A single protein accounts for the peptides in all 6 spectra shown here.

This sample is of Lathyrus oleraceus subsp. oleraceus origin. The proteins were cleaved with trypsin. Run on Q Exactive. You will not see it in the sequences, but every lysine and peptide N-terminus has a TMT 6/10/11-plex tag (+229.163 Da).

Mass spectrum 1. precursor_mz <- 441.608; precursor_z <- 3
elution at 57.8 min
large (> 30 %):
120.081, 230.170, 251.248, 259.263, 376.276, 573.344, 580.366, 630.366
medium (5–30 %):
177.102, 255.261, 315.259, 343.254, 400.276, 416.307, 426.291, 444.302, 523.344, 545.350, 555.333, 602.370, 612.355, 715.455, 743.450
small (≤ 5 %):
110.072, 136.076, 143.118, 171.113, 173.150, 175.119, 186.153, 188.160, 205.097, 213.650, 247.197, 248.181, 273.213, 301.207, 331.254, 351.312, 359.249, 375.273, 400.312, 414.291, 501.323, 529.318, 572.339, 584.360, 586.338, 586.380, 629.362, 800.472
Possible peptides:
  LTEGLGFK (99%)
Fragment matches:
  120.081 Imm-F
  143.118 internal GL-CO
  171.113 internal GL
  177.102 internal GF-CO
  205.097 internal GF
  230.170 cleaved tag
  315.259 a(1)
  343.254 b(1)
  359.249 y(1)-NH3
  376.276 y(1)
  416.307 a(2)
  426.291 b(2)-H2O
  444.302 b(2)
  523.344 y(2)
  545.350 a(3)
  555.333 b(3)-H2O
  573.344 b(3)
  580.366 y(3)
  602.370 a(4)
  612.355 b(4)-H2O
  630.366 b(4)
  715.455 a(5)
  743.450 b(5)
  800.472 b(6)

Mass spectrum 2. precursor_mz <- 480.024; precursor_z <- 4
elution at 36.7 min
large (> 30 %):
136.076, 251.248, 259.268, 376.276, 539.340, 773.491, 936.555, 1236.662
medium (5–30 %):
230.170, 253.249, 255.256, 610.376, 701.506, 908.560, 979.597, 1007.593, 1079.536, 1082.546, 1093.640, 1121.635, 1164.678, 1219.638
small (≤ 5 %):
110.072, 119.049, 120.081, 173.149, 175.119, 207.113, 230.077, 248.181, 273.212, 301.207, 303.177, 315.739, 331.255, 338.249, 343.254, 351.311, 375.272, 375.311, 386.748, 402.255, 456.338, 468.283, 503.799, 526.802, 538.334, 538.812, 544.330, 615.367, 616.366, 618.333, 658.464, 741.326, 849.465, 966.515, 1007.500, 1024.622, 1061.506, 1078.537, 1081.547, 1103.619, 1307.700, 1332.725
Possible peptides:
  AKDYANDAAYK (99%)
Fragment matches:
  136.076 Imm-Y
  230.077 internal ND
  230.170 cleaved tag
  273.212 a(1)
  301.207 b(1)
  376.276 y(1)
  539.340 y(2)
  610.376 y(3)
  658.464 b(2)
  773.491 b(3)
  908.560 a(4)
  936.555 b(4)
  979.597 a(5)
  1007.593 b(5)
  1093.640 a(6)
  1103.619 b(6)-H2O
  1121.635 b(6)
  1219.638 b(7)-NH3
  1236.662 b(7)
  1307.700 b(8)

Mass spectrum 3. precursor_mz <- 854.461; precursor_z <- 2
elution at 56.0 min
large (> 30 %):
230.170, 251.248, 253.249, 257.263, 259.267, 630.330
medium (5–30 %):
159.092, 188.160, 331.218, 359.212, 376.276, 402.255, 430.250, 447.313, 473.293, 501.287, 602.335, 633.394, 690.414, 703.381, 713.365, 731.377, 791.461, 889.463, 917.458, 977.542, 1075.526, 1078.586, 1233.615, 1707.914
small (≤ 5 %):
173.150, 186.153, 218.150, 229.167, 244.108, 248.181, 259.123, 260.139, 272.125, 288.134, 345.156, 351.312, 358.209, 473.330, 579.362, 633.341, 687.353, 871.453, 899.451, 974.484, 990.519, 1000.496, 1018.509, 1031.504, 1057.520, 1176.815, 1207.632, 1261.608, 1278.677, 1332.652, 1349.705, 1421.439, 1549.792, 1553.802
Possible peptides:
  EAAETWTGWAK (99%)
Fragment matches:
  159.092 Imm-W
  230.170 cleaved tag
  244.108 internal GW
  260.139 internal TW-CO
  272.125 internal AAE
  288.134 internal TW
  331.218 a(1)
  345.156 internal WTG
  359.212 b(1)
  376.276 y(1)
  402.255 a(2)
  430.250 b(2)
  447.313 y(2)
  473.293 a(3)
  501.287 b(3)
  602.335 a(4)
  630.330 b(4)
  633.394 y(3)
  690.414 y(4)
  703.381 a(5)
  713.365 b(5)-H2O
  731.377 b(5)
  791.461 y(5)
  889.463 a(6)
  899.451 b(6)-H2O
  917.458 b(6)
  977.542 y(6)
  1000.496 b(7)-H2O
  1018.509 b(7)
  1057.520 b(8)-H2O
  1075.526 b(8)
  1078.586 y(7)
  1207.632 y(8)
  1233.615 a(9)
  1261.608 b(9)
  1278.677 y(9)
  1332.652 b(10)
  1349.705 y(10)
  1707.914 p

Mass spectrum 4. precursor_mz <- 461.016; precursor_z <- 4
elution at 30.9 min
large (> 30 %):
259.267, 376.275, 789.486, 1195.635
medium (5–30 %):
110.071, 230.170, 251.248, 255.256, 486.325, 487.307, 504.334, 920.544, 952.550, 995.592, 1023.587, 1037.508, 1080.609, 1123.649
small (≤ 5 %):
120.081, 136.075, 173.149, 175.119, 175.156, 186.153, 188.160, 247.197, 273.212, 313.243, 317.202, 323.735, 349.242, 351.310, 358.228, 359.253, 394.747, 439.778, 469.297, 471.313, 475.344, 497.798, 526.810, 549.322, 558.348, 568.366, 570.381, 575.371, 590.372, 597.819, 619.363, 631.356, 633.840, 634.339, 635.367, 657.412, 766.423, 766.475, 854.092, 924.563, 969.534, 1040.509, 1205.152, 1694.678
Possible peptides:
  SKDYAGDAAQK (99%)
Fragment matches:
  136.075 Imm-Y
  230.170 cleaved tag
  317.202 b(1)
  359.253 y(1)-NH3
  376.275 y(1)
  486.325 y(2)-H2O
  487.307 y(2)-NH3
  504.334 y(2)
  558.348 y(3)-NH3
  575.371 y(3)
  633.840 b(8)++
  789.486 b(3)
  952.550 b(4)
  995.592 a(5)
  1023.587 b(5)
  1080.609 b(6)
  1195.635 b(7)

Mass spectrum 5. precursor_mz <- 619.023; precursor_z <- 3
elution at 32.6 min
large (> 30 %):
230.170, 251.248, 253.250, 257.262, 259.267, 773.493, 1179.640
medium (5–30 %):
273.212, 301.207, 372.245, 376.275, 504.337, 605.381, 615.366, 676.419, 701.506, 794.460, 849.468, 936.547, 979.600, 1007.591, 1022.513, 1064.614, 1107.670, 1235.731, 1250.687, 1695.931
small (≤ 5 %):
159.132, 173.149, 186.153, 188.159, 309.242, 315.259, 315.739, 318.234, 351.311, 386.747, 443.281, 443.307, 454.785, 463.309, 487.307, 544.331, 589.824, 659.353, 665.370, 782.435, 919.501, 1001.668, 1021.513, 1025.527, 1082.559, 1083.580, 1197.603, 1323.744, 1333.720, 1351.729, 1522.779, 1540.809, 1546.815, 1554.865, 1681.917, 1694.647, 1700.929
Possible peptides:
  AKDYAGDATQK (99%)
Fragment matches:
  230.170 cleaved tag
  273.212 a(1)
  301.207 b(1)
  376.275 y(1)
  487.307 y(2)-NH3
  504.337 y(2)
  605.381 y(3)
  676.419 y(4)
  773.493 b(3)
  919.501 y(7)
  936.547 b(4)
  979.600 a(5)
  1007.591 b(5)
  1064.614 b(6)
  1082.559 y(8)
  1179.640 b(7)
  1197.603 y(9)
  1250.687 b(8)
  1333.720 b(9)-H2O
  1351.729 b(9)
  1554.865 y(10)

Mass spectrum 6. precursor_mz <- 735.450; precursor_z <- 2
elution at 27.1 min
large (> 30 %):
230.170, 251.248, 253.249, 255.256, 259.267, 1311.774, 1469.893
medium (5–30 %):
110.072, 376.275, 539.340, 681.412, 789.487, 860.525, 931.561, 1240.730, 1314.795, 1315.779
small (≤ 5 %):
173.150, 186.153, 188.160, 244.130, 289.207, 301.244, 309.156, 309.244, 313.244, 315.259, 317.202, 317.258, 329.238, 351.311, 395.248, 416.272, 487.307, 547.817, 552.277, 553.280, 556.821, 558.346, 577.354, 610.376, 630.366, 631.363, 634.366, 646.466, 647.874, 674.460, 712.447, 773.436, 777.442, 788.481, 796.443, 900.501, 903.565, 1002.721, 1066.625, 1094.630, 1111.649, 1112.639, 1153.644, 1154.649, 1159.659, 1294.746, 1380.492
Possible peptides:
  SKDAAYK (99%)
Fragment matches:
  230.170 cleaved tag
  289.207 a(1)
  317.202 b(1)
  376.275 y(1)
  539.340 y(2)
  547.817 b(6)++
  577.354 y(6)++
  610.376 y(3)
  646.466 a(2)
  674.460 b(2)
  681.412 y(4)
  789.487 b(3)
  796.443 y(5)
  860.525 b(4)
  903.565 a(5)
  931.561 b(5)
  1066.625 a(6)
  1094.630 b(6)
  1469.893 p

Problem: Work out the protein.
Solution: Uncharacterized protein (KIW84_040763, A0A9D5AKI1, Pisum sativum).

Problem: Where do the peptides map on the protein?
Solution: EAAETWTGWAK (62-72), LTEGLGFK (75-82), SKDAAYK (286-292), AKDYAGDATQK (319-329), SKDYAGDAAQK (359-369), AKDYANDAAYK (370-380).

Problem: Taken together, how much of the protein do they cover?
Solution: 13% (59 of 460 residues).